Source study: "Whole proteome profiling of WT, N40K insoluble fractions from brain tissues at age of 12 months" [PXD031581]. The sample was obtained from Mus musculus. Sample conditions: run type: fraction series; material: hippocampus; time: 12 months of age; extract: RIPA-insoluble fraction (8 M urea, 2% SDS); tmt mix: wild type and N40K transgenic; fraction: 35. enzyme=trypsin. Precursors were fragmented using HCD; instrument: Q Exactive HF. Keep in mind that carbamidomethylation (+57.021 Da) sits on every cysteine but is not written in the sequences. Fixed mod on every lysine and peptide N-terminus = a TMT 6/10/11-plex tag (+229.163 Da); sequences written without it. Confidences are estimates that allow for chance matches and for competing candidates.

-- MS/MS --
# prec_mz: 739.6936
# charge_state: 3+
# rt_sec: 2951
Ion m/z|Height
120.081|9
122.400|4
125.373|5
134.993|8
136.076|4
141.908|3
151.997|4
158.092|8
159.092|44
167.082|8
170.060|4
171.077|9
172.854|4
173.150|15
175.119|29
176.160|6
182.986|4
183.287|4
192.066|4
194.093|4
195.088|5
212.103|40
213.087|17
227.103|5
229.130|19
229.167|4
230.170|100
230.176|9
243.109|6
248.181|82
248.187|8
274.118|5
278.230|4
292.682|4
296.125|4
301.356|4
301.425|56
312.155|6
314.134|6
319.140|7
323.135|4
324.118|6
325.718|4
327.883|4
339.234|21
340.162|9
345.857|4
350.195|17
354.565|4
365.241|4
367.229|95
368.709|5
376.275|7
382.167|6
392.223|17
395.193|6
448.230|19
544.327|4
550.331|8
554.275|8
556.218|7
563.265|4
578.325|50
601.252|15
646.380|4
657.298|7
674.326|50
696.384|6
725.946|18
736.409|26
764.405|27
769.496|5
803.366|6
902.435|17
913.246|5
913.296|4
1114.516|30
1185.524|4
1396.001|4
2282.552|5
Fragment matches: y1 at 175.12, y3 at 448.23, y5 at 674.33, y6 at 803.37, y7 at 902.44, y9 at 1114.52, b1 at 367.23, b3 at 578.33, b4 at 764.41, y1-NH3 at 158.09, y5-NH3 at 657.30, a1 at 339.23, a3 at 550.33, a4 at 736.41, int(PES-H2O) at 296.13, int(PDV) at 312.16, int(PES) at 314.13, int(PNQ) at 340.16, imm W at 159.09, cleaved tag at 230.17
Best hit: HPNWPNQPDVEPESWR [almost certain]
Chemical formula: C97[13C]4H142N27[15N]O29
Calculated monoisotopic mass: 2216.0602 Da
Bond coverage: 9 of 15
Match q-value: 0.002
Protein's organism: Mus musculus